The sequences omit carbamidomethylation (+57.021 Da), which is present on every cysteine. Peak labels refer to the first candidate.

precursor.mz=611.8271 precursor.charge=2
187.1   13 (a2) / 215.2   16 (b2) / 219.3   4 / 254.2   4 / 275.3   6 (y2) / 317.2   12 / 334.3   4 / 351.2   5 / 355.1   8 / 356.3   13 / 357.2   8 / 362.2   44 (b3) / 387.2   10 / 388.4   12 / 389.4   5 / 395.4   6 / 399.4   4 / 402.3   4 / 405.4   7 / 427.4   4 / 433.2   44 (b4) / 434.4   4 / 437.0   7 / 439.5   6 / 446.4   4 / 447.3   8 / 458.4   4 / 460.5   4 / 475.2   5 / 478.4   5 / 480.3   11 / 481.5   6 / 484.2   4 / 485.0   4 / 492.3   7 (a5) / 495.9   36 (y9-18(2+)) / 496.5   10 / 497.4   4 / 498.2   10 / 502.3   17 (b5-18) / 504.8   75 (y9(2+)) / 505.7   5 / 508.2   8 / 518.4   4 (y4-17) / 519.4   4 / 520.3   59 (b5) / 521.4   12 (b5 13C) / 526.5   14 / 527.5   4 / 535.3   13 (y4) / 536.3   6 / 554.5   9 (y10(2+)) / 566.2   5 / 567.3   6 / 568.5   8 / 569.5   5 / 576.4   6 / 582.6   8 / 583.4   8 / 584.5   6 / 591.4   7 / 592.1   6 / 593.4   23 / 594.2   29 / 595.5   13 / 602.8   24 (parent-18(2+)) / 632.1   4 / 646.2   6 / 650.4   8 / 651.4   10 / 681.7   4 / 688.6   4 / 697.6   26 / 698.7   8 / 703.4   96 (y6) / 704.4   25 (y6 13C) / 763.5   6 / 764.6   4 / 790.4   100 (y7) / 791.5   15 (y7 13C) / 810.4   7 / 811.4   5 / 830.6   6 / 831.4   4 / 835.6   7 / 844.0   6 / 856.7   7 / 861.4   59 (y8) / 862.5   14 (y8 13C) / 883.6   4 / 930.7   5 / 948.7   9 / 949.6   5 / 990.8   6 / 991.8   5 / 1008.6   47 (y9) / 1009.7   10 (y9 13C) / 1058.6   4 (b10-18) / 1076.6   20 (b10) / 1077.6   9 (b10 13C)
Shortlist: {"DVFASPAFLQK": 0.99}
PTMs: none
Formula: C58H87N13O16
Calculated mass: 1221.6394 Da
Explained intensity: 59%
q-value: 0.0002
Residues whose order the peaks leave open: P6-A7, F8-L9

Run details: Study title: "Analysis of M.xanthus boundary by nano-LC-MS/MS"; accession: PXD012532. Origin (species): Myxococcus xanthus DK 1622. Experimental condition: strain: DK1622; material: colony cells from interaction zone; medium: CTT agar (1.5%); pairing: wild type with wild type (non-boundary); genotype: wild type. Cleaved with trypsin. Which instrument and fragmentation? LTQ Orbitrap Velos and CID. The fragment scans are low resolution (about ±0.5 m/z).